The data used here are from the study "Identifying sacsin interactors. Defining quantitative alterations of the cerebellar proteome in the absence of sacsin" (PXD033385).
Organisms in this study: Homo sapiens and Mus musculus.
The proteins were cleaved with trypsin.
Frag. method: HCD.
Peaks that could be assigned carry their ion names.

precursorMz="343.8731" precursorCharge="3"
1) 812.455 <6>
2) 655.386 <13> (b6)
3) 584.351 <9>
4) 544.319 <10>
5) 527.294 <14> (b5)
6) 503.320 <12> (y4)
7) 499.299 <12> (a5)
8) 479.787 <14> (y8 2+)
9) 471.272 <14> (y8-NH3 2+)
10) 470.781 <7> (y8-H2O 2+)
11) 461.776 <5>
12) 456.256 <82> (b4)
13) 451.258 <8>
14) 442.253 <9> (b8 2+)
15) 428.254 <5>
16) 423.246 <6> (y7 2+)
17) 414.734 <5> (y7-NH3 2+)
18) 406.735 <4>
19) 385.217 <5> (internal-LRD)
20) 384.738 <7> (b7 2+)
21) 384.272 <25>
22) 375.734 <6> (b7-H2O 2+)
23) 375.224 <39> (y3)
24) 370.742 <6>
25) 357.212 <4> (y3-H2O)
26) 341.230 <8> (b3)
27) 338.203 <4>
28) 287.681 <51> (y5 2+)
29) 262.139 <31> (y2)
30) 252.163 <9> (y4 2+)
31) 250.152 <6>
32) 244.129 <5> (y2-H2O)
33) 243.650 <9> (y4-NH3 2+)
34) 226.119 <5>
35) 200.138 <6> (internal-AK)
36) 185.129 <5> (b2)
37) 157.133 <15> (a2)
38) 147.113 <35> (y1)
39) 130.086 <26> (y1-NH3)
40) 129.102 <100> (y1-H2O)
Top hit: ALRDAKLDK - 99%
Molecular formula: C44H80N14O14; Monoisotopic mass: 1028.5978 Da; Explained intensity: 86%; Bond coverage: 8 of 8; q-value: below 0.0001; Residues the ladder does not order: none